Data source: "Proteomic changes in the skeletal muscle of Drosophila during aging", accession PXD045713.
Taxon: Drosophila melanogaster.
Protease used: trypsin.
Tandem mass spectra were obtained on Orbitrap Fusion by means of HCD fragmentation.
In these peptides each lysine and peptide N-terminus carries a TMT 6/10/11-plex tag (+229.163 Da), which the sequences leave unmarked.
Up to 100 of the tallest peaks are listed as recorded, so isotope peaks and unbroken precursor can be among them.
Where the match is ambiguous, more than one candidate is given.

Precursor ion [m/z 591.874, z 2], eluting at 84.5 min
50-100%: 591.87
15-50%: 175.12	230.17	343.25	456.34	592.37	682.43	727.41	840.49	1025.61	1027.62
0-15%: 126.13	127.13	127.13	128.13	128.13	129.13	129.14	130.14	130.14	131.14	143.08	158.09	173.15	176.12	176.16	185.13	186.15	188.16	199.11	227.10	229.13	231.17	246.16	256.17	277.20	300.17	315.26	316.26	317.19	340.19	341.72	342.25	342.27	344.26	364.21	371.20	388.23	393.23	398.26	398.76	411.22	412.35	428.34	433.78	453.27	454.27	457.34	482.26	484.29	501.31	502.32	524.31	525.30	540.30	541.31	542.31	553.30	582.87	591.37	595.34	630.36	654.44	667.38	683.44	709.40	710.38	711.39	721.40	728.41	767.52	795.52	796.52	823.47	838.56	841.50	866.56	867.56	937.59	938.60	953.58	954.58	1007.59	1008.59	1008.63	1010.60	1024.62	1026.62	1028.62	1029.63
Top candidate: LLPELAAAR
Confidence: 99%
PTMs: only the fixed ones | Calculated mass: 1181.7335 Da | Explained intensity: 82% | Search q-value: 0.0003 | Precursor neutral mass: 1181.733 Da | Order not shown by the fragments: none
Assignments: 126.13 -> tag reporter; 127.13 -> tag reporter; 127.13 -> tag reporter; 128.13 -> tag reporter; 128.13 -> tag reporter; 129.13 -> tag reporter; 129.14 -> tag reporter; 130.14 -> tag reporter; 130.14 -> tag reporter; 131.14 -> tag reporter; 143.08 -> internal-AA; 158.09 -> y1-NH3+; 175.12 -> y1+; 176.12 -> y1+ 13C; 185.13 -> internal-LA; 199.11 -> internal-PE-CO; 227.10 -> internal-PE; 229.13 -> y2-NH3+; 230.17 -> intact tag; 231.17 -> intact tag 13C; 246.16 -> y2+; 256.17 -> internal-LAA; 300.17 -> y3-NH3+; 315.26 -> a1+; 316.26 -> a1+ 13C; 317.19 -> y3+; 340.19 -> internal-LPE; 343.25 -> b1+; 344.26 -> b1+ 13C; 364.21 -> y7++; 371.20 -> y4-NH3+; 388.23 -> y4+; 411.22 -> internal-PELA; 428.34 -> a2+; 453.27 -> internal-LPEL; 456.34 -> b2+; 457.34 -> b2+ 13C; 482.26 -> internal-PELAA; 484.29 -> y5-NH3+; 501.31 -> y5+; 502.32 -> y5+ 13C; 553.30 -> internal-PELAAA; 582.87 -> prec-H2O++; 591.87 -> prec++; 592.37 -> prec++ 13C; 630.36 -> y6+; 654.44 -> a4+; 682.43 -> b4+; 683.44 -> b4+ 13C; 709.40 -> y7-H2O+; 710.38 -> y7-NH3+; 711.39 -> y7-NH3+ 13C; 727.41 -> y7+; 728.41 -> y7+ 13C; 767.52 -> a5+; 795.52 -> b5+; 796.52 -> b5+ 13C; 823.47 -> y8-NH3+; 838.56 -> a6+; 840.49 -> y8+; 841.50 -> y8+ 13C; 866.56 -> b6+; 867.56 -> b6+ 13C; 937.59 -> b7+; 938.60 -> b7+ 13C; 1008.63 -> b8+